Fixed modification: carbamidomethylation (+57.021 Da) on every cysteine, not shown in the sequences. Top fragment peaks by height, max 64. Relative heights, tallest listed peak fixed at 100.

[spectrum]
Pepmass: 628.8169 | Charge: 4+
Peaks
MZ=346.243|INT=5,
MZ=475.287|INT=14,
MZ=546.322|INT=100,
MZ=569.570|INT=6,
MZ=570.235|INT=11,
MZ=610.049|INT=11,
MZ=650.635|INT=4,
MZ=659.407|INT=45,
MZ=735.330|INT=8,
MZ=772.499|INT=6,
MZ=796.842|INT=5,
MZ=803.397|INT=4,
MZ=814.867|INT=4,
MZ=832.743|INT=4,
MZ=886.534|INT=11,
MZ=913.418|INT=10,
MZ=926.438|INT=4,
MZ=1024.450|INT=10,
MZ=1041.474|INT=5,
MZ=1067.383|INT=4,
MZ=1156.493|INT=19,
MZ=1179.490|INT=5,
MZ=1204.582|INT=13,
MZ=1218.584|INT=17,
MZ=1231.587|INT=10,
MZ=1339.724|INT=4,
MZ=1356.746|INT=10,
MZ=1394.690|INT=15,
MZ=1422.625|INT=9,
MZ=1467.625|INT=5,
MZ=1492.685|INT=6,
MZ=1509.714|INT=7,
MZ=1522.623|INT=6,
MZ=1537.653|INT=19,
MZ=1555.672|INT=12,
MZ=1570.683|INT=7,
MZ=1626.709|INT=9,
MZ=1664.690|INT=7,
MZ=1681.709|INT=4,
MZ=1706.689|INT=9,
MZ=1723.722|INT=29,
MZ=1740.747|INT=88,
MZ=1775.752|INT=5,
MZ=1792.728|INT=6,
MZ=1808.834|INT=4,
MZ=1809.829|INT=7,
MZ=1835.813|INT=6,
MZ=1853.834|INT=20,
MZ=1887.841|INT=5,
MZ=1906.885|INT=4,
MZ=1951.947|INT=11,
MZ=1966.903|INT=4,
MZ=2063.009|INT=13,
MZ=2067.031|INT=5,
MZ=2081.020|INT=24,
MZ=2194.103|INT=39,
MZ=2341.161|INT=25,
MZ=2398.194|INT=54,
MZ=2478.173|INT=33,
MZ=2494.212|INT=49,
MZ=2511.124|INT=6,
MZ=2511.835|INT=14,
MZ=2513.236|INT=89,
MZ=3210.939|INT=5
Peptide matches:
- NGFIQSLKDDPSQSANLLAEAKK and a potassium ion in place of a proton (+37.956 Da), position not fixed by the fragments: highly likely
Source protein: Immunoglobulin G-binding protein A (spa, P38507)
Organism: Staphylococcus aureus
Precursor neutral mass: 2511.238 Da
Annotated peaks: {"346.243": "y3", "475.287": "y4", "546.322": "y5", "570.235": "b10-NH3(2+)", "659.407": "y6", "772.499": "y7", "886.534": "y8", "1156.493": "b10", "1339.724": "y13-NH3", "1356.746": "y13", "1492.685": "y14-NH3", "1509.714": "y14", "1537.653": "b14-H2O", "1555.672": "b14", "1626.709": "b15", "1723.722": "b16-NH3", "1740.747": "b16", "1835.813": "b17-H2O", "1853.834": "b17", "1966.903": "b18", "2063.009": "y19-H2O", "2081.020": "y19", "2194.103": "y20", "2341.161": "y21", "2398.194": "y22"}

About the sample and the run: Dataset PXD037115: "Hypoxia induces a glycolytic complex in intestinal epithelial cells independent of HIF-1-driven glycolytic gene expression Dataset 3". The sample analysed here came from Homo sapiens. The study asks how hypoxia promotes glycolysis beyond HIF-1-driven transcription of glycolytic enzymes. Rate-limiting glycolytic enzymes were immunoprecipitated from Caco-2 intestinal epithelial cells kept in normoxia or hypoxia (1% O2), and their interactomes were analysed by mass spectrometry. Recorded for this sample: strain: Caco-2; material: cells. Digestion: trypsin. The instrument in this experiment was Q Exactive. The software merged each recognised isotope cluster into one peak at charge 1.